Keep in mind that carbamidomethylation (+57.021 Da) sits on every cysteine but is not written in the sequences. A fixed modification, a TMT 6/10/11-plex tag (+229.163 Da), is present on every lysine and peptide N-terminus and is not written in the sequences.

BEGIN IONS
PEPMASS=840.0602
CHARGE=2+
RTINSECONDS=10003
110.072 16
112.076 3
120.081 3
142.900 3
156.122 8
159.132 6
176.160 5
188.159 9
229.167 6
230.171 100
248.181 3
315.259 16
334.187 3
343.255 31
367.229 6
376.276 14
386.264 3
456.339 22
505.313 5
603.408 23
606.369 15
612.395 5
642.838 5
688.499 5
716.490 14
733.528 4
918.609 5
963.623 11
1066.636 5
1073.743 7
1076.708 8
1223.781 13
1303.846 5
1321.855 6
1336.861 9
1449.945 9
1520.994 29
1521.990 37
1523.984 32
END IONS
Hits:
  LLFLKTEK (99%)
Modified residues: only the fixed ones | Chemical formula: C72[13C]12H142N13[15N]3O18 | Explained intensity: 60% | Bonds covered: 7 of 7 | Protein match: Ribosomal L1 domain-containing protein 1 (Rsl1d1, Q8BVY0) | Residues: 249-256 | Protein's organism: Mus musculus | Neutral mass: 1678.106 Da | Stretches of unproven order: none
Explained peaks: 120.081 = F immonium; 230.171 = cleaved tag; 315.259 = a1; 343.255 = b1; 376.276 = y1; 456.339 = b2; 505.313 = y2; 603.408 = b3; 606.369 = y3; 612.395 = y6++; 688.499 = a4; 716.490 = b4; 963.623 = y4; 1073.743 = b5; 1076.708 = y5; 1223.781 = y6; 1303.846 = b7; 1336.861 = y7

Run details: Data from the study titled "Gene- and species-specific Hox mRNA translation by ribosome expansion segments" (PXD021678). Taxon: Mus musculus. Sample details: strain: C3H/10T1/2; material: cell lysate; extract: 4xS1m aptamer RNA pulldown, RNase A eluate. Protease for the digest: trypsin. Recorded with HCD fragmentation (instrument: LTQ Orbitrap Elite).